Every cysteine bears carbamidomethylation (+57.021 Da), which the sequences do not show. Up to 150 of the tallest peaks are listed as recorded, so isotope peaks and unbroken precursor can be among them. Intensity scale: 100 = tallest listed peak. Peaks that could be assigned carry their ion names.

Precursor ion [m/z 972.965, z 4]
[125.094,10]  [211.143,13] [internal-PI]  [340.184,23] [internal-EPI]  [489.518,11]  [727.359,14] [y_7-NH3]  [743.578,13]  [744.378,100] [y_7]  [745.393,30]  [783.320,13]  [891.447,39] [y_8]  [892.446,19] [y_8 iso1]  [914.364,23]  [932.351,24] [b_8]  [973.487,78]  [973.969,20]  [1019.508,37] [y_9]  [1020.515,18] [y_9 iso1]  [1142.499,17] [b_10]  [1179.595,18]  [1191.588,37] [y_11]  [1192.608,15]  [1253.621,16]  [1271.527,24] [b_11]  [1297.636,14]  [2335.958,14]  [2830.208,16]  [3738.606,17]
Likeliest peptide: VTEDENDEPIEIPSEDDGTVLLSTVTAQFPGACGLR(me) (very weak)
Neutral mass: 3887.831 Da

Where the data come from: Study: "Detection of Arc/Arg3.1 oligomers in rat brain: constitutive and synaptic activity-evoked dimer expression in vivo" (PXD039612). Organism of origin: Rattus norvegicus. Proteolytic enzyme: trypsin. These are HCD spectra acquired on Orbitrap Exploris 480.